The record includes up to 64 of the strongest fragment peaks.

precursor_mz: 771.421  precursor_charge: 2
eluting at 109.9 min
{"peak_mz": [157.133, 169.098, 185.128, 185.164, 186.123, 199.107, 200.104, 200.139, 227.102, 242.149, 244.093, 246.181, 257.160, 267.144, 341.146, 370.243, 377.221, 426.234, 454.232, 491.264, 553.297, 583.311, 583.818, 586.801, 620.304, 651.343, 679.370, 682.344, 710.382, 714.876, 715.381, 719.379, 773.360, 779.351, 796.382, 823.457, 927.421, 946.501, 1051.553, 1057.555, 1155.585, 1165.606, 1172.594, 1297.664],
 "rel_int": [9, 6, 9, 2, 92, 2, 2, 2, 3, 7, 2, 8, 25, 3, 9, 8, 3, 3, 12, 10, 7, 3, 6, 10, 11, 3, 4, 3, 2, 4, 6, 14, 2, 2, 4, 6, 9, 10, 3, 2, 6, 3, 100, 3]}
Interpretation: IAGKPENIVENMVK (prob. 99%)
Theoretical neutral mass: 1540.8283 Da
Backbone bonds with an ion: 11 of 13
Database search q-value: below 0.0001
Protein: Elongation factor Ts (tsf, O82851)
Measured neutral mass: 1540.827 Da
Fragment annotation: y(2) (246.18), y(3) (377.22), y(4) (491.26), y(5) (620.30), y(6) (719.38), y(8) (946.50), y(10) (1172.59), y(10)++ (586.80), y(13)++ (714.88), b(2) (185.13), b(3) (242.15), b(4) (370.24), b(7) (710.38), b(8) (823.46), b(11) (1165.61), b(11)++ (583.31), a(2) (157.13), int(GK) (186.12), int(PE-CO) (199.11), int(PE) (227.10), int(EN) (244.09), int(AGK) (257.16), int(PEN) (341.15), int(PENI) (454.23), int(PENIV) (553.30), int(PENIVE) (682.34), y(13)++ M+1 (715.38)

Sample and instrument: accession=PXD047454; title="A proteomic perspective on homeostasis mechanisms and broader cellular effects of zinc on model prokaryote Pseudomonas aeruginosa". Organism(s): Pseudomonas aeruginosa PAO1. The sample: material: cells; medium: M9 minimal medium; time: 16 h (mid-log phase). The proteins underwent trypsin digestion. Instrument: Q Exactive.